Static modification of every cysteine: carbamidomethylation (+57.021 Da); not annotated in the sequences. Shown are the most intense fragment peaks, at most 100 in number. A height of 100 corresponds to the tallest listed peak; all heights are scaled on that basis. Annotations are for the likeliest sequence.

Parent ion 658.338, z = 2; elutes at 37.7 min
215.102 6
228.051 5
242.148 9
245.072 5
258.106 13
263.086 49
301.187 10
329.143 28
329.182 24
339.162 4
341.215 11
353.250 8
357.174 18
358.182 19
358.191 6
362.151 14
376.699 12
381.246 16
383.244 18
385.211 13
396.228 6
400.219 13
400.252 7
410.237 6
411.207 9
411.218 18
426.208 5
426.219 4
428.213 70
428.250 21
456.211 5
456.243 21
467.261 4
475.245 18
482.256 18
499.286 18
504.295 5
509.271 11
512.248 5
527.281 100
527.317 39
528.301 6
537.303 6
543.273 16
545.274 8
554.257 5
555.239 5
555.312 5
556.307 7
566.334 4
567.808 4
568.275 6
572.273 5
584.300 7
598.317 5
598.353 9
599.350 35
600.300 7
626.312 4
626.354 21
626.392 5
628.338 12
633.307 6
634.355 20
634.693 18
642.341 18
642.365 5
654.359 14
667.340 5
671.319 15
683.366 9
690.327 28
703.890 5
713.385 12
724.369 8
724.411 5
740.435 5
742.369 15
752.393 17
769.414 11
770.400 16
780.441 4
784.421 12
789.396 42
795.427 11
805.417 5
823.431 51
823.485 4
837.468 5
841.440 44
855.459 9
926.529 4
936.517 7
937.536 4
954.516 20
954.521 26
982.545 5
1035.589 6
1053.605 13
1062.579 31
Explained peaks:
215.102 → VD internal
242.148 → AAV internal
245.072 → y2-H2O
258.106 → ADA internal
263.086 → y2
329.143 → ADAA internal
329.182 → a4
339.162 → b4-H2O
341.215 → AAVV internal
357.174 → b4
362.151 → y3
400.219 → a5
428.213 → b5
475.245 → y4
499.286 → a6
509.271 → b6-H2O
527.281 → b6
598.353 → a7
626.354 → b7
633.307 → y6
683.366 → b8
690.327 → y7
752.393 → b9-H2O
770.400 → b9
789.396 → y8
823.431 → b10-H2O
841.440 → b10
926.529 → a11
936.517 → b11-H2O
954.521 → b11
1035.589 → b12-H2O
1053.605 → b12
Best match: VADAAVVGSALVDE - 0.99
PTMs: none | Calculated mass: 1314.6667 Da | Intensity explained: 50% | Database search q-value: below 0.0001 | Protein match: Tryptophan synthase alpha chain (trpA, B8H661) | Position in protein: 228-241 | Taxon: Caulobacter vibrioides | Observed mass: 1314.661 Da | Specificity: one end was not made by the enzyme

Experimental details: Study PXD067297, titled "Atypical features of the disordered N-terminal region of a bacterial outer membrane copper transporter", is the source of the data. The analysed material came from Caulobacter vibrioides NA1000. Recorded for this sample: strain: NA1000; medium: PYE. The digestion used trypsin. Tandem mass spectra were obtained on timsTOF Pro.